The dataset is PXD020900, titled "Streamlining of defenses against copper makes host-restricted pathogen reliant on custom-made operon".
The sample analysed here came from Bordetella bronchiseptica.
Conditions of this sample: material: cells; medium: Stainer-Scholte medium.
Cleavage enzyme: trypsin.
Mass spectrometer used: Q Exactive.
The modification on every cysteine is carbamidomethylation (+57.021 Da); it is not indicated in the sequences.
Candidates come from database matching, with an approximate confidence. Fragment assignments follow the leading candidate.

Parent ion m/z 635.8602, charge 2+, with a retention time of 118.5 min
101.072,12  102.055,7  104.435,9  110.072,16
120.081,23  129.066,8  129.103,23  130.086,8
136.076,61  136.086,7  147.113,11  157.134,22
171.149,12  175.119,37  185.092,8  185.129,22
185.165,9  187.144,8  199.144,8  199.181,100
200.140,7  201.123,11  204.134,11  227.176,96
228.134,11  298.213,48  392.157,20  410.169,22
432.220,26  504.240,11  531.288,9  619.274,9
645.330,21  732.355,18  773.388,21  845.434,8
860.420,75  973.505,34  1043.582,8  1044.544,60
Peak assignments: [(101.072, "immonium Q"), (102.055, "immonium E"), (129.066, "internal-GA"), (157.134, "internal-LA-28"), (175.119, "y1"), (185.129, "internal-LA"), (199.181, "a2"), (201.123, "internal-LS"), (227.176, "b2"), (228.134, "internal-VGA"), (298.213, "b3"), (432.220, "y4"), (531.288, "y5"), (645.330, "y6"), (773.388, "y7"), (860.420, "y8"), (973.505, "y9"), (1044.544, "y10")]
Possible sequences:
1. LLALSQNVGAER [0.99]
Modified residues: none
Elemental formula: C54H95N17O18
Error: +1.4 ppm
Matched intensity: 66%
Order taken from the database: G9-E11